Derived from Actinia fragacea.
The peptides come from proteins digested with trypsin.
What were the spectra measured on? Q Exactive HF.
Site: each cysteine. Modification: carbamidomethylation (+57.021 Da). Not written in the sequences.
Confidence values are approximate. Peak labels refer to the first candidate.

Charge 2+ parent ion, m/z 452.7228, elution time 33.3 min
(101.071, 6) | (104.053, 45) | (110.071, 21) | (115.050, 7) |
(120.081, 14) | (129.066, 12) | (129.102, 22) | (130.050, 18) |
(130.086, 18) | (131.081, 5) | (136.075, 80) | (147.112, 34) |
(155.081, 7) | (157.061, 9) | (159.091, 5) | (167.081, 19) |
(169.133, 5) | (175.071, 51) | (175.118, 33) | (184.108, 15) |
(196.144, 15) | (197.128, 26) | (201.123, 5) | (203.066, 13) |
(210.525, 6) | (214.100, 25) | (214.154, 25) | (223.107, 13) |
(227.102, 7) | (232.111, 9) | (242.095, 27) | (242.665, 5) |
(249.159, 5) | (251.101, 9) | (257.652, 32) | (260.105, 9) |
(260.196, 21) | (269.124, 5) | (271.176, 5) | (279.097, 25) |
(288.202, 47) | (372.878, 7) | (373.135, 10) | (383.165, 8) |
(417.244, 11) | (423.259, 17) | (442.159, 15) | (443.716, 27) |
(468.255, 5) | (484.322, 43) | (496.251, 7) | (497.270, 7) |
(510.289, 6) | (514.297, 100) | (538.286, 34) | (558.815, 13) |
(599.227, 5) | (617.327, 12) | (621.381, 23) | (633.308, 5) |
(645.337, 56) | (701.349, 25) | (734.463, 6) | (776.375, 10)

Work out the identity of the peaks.
514.297  y4
645.337  y5
288.202  y2
104.053  imm. M
175.118  y1
257.652  y4^2
242.095  b2-18
443.716  p-18^2
417.244  y3
373.135  b3-18
776.375  y6
260.105  b2
232.111  a2
497.270  y4-17
101.071  a1
599.227  b5-18
271.176  y2-17

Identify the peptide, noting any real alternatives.
QMMPEIR (confidence 99%)

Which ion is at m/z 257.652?
m/z: 257.652 | Ion: y4^2 | Description: the last 4 residues (PEIR), charge 2+

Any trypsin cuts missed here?
None present.